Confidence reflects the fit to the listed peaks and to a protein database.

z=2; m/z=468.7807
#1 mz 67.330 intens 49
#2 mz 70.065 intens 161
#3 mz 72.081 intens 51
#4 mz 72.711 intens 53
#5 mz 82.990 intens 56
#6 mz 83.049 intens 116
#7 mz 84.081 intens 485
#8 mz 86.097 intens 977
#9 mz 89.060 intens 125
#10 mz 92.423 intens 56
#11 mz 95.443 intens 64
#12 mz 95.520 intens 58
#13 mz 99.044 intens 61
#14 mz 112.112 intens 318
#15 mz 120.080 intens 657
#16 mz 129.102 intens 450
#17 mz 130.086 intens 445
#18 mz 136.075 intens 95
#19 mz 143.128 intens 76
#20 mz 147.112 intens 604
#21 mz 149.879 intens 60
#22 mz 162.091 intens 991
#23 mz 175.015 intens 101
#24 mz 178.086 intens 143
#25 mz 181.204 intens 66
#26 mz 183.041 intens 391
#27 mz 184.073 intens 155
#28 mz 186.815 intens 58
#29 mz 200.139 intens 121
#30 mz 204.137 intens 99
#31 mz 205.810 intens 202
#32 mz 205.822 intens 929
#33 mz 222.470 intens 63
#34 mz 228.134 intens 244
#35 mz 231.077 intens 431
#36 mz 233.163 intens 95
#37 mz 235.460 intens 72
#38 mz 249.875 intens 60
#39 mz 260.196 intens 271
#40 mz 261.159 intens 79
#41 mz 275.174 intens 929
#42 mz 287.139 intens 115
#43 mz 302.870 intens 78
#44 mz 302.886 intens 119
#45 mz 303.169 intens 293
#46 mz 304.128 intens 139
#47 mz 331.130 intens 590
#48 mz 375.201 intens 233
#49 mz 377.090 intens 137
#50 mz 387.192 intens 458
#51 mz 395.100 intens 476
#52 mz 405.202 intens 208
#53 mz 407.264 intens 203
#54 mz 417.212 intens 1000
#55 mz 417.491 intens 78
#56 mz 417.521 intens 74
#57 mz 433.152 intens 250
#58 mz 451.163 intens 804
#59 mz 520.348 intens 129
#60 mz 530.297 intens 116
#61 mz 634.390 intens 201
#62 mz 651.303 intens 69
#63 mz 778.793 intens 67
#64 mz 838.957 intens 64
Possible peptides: {"[Delta:H(2)C(2)]-LYNLFLK": "90%"}
Mods: an acetaldehyde adduct on the N-terminus; Theoretical neutral mass: 935.5480 Da; Explained intensity: 45%; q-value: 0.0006; Protein match: Succinate--CoA ligase [ADP-forming] subunit beta, mitochondrial (Sucla2, Q9Z2I9); Protein positions: 243-249; Order not fixed by the main ion series: L1-Y2
Peak labels: 147.112 -> y1 +K, 260.196 -> y2 +L, 407.264 -> y3 +F, 520.348 -> y4 +L, 634.390 -> y5 +N, 303.169 -> b2 +[Delta:H(2)C(2)]-LY, 417.212 -> b3 +N, 530.297 -> b4 +L, 129.102 -> y1-H2O, 130.086 -> y1-NH3, 112.112 -> a1, 275.174 -> a2, 375.201 -> int NLF, 84.081 -> imm K-NH3, 86.097 -> imm L/I, 120.080 -> imm F, 136.075 -> imm Y

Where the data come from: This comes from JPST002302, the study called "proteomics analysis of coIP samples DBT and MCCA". Derived from Mus musculus. Sample details: genotype: wild type; treatment: anti-MCCA antibody pull-down. The proteins were cleaved with trypsin. Data were collected with HCD fragmentation on Q Exactive.